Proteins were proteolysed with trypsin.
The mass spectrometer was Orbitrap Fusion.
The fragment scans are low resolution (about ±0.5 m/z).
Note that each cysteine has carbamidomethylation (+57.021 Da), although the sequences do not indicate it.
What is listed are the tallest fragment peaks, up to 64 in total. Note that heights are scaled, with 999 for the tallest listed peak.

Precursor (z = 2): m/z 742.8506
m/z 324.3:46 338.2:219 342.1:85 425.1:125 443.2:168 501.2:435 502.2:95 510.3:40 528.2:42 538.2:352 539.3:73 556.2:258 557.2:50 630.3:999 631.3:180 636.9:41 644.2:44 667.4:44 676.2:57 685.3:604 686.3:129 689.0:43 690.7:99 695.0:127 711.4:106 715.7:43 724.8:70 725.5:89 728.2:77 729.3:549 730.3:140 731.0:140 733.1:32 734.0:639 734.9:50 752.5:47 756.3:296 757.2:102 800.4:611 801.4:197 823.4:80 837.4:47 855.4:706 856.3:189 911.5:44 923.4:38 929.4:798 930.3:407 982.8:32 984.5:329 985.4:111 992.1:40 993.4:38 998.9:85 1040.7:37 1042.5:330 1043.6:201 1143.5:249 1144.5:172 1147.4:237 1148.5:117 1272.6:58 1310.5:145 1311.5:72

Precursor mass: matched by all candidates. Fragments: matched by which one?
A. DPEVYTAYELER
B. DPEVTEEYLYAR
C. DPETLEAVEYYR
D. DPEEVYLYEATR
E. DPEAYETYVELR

C
Matches (b and y ions) = 6 for A, 7 for B, 19 for C, 8 for D and 6 for E.

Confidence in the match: 0.99
Annotated peaks:
338.2: y2
342.1: b3
425.1: b4-H2O
443.2: b4
501.2: y3
502.2: y3 13C
528.2: a5
538.2: b5-H2O
539.3: b5-H2O 13C
556.2: b5
557.2: b5 13C
630.3: y4
631.3: y4 13C
636.9: y10^2
667.4: b6-H2O
685.3: b6
686.3: b6 13C
729.3: y5
730.3: y5 13C
734.0: precursor-H2O^2
756.3: b7
757.2: b7 13C
800.4: y6
801.4: y6 13C
837.4: b8-H2O
855.4: b8
856.3: b8 13C
911.5: y7-H2O
929.4: y7
930.3: y7 13C
984.5: b9
985.4: b9 13C
1042.5: y8
1043.6: y8 13C
1143.5: y9
1144.5: y9 13C
1147.4: b10
1148.5: b10 13C
1272.6: y10
1310.5: b11
1311.5: b11 13C